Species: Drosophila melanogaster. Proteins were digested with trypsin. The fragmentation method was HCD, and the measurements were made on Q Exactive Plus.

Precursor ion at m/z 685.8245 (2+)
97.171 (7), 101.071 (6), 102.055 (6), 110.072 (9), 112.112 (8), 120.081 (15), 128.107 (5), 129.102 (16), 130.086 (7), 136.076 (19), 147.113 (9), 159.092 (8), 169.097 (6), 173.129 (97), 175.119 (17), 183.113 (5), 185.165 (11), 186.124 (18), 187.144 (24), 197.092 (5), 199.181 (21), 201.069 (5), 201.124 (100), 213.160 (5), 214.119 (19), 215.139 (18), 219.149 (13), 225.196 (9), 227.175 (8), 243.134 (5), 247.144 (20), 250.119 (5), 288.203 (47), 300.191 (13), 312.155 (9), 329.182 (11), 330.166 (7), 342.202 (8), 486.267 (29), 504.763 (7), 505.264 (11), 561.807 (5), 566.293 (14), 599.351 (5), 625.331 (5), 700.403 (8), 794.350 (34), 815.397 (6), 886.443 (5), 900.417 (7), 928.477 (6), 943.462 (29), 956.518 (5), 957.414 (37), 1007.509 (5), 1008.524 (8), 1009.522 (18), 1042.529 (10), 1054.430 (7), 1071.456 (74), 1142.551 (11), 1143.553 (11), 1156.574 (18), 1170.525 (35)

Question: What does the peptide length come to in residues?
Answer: Its length is 10 residues.

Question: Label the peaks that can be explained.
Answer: 136.076 = Imm-Y, 173.129 = a2, 175.119 = y1, 183.113 = b2-H2O, 185.165 = int. LV-CO, 186.124 = int. VN-CO, 201.124 = b2, 213.160 = int. LV, 214.119 = int. VN, 288.203 = y2, 300.191 = b3, 566.293 = y4, 794.350 = y5, 957.414 = y6, 1054.430 = y7-NH3, 1071.456 = y7, 1170.525 = y8

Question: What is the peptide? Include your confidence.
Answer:
- SLVNYC[+125.0477]YDLR: 0.99
Apparently also in the isolation window: TLNVGNFYSSLR (2+, m/z 685.85): 215.139 = b2, 329.182 = b3, 625.331 = y5, 886.443 = y7, 943.462 = y8, 1042.529 = y9, 1156.574 = y10